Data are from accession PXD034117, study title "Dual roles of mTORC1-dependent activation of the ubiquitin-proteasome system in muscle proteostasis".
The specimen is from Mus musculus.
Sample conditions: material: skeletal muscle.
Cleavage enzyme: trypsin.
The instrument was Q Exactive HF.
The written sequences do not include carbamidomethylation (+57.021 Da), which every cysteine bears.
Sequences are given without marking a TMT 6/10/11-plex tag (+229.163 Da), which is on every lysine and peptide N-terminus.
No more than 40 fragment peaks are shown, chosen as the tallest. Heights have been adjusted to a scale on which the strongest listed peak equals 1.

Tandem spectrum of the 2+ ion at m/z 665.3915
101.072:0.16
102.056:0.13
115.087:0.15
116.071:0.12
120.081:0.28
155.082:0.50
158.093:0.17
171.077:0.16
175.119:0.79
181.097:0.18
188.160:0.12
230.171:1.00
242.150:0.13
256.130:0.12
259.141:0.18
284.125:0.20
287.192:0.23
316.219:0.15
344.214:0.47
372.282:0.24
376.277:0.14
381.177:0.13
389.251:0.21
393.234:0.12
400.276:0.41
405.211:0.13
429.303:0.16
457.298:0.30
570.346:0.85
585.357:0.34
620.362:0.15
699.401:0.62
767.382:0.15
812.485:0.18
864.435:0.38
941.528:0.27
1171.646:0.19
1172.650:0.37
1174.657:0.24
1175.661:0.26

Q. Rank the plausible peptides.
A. NIQNIEITR [almost certain]

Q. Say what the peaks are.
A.
101.072 → imm(Q)
102.056 → imm(E)
158.093 → y(1)-NH3
175.119 → y(1)
230.171 → whole tag
259.141 → y(2)-NH3
316.219 → a(1)
344.214 → b(1)
389.251 → y(3)
429.303 → a(2)
457.298 → b(2)
585.357 → b(3)
699.401 → b(4)
812.485 → b(5)
941.528 → b(6)

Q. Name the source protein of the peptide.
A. Xin actin-binding repeat-containing protein 2 (Xirp2, Q4U4S6), residues 1919 to 1927.

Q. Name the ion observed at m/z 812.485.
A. m/z 812.485 represents b(5), namely the first 5 residues (NIQNI), charge 1+.